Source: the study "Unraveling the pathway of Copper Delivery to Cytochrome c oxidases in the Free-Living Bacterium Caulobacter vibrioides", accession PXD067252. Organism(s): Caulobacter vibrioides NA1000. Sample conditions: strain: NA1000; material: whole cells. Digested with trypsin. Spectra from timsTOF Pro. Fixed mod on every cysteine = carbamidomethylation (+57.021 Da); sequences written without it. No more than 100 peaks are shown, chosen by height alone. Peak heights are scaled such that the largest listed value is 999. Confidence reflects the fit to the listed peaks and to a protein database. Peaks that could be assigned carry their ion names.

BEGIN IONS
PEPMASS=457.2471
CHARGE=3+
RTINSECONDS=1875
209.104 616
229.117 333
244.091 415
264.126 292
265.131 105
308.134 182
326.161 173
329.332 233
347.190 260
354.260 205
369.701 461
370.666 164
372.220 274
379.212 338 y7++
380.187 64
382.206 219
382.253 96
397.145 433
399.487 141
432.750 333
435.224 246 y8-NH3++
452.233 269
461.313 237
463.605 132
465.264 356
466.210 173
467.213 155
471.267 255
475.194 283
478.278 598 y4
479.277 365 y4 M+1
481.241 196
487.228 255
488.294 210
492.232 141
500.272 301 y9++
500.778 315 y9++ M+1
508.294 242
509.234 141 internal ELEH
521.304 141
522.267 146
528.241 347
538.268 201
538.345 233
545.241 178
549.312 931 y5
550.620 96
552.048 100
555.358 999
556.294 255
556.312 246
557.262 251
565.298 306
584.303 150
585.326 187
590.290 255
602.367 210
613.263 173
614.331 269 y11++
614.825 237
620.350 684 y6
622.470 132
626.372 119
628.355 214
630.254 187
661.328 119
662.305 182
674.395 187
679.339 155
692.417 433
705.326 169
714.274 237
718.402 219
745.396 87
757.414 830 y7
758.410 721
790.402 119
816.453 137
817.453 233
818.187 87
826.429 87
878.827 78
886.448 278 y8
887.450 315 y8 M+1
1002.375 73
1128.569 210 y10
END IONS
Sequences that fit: {"AAVELEHAAGFVR": "99%"}
Molecular formula: C61H96N18O18
Calculated monoisotopic mass: 1368.7150 Da
Precursor error: +3.3 ppm
Bonds covered: 8 of 12
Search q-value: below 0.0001
Source protein: NAD-dependent benzaldehyde dehydrogenase II (CCNA_02480, A0A0H3C9W2)
Species: Caulobacter vibrioides
Order not shown by the fragments: G10-R13